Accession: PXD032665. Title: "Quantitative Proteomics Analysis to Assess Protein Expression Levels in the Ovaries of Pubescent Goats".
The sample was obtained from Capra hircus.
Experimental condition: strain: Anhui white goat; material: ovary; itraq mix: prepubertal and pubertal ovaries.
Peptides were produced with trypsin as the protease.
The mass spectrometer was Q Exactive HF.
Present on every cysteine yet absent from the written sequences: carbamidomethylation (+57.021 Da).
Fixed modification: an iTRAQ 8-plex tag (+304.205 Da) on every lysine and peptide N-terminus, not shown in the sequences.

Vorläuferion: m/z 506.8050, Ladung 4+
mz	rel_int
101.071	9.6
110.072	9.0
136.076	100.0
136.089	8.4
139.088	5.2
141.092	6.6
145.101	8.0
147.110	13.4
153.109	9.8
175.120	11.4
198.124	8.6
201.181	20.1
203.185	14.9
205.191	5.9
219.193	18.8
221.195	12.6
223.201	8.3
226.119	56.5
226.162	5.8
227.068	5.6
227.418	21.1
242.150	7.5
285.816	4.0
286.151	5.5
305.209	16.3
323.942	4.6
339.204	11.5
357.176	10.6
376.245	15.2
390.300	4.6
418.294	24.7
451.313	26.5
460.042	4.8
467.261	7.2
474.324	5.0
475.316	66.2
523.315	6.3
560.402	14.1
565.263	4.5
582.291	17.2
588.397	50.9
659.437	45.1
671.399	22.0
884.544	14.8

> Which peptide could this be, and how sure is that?
LGLAPQIQDLYGK
Estimated probability: 0.98

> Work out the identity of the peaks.
136.076 = immonium Y | 475.316 = b2 | 226.119 = int(PQ) | 588.397 = b3 | 659.437 = b4 | 451.313 = y1 | 418.294 = b1 | 671.399 = y3 | 305.209 = tag ion | 884.544 = b6 | 560.402 = a3 | 357.176 = int(IQD) | 101.071 = immonium Q | 198.124 = int(PQ-28) | 242.150 = int(QI) | 467.261 = int(PQIQ) | 226.162 = y1^2 | 390.300 = a1

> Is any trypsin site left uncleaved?
It has none.